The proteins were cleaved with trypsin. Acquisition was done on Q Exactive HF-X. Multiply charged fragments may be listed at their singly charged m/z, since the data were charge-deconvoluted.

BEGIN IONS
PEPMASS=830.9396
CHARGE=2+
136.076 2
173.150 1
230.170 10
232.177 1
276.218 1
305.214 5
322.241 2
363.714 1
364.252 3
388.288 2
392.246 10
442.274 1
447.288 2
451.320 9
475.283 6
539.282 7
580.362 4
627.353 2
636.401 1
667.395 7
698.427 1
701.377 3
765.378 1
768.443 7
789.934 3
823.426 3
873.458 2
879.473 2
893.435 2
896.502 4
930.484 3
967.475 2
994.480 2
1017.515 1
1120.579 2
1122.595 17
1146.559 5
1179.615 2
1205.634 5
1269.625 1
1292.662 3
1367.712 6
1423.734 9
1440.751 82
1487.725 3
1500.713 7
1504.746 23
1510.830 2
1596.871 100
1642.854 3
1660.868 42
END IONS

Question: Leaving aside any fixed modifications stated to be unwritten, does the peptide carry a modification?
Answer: Yes. Mods: a TMTpro tag on the N-terminus, oxidation on M2 and a TMTpro tag on K9.

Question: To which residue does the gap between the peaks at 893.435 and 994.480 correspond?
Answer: A gap of 101.045 fits threonine (T), residue mass 101.048.

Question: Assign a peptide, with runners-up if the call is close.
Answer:
* (tmtpro)-SM(ox)PEQTSEK(tmtpro): 99%

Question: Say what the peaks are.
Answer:
1660.868: parent
1122.595: y7
392.246: b1
451.320: y1
539.282: b2
667.395: y3
768.443: y4
475.283: b2-CH4SO
1205.634: y8-CH4SO
305.214: intact tag
1146.559: b8-CH4SO
896.502: y5
580.362: y2
701.377: b4-CH4SO
364.252: a1
930.484: b6-CH4SO
893.435: b5
994.480: b6
879.473: y5-NH3
765.378: b4
1017.515: b7-CH4SO
1269.625: y8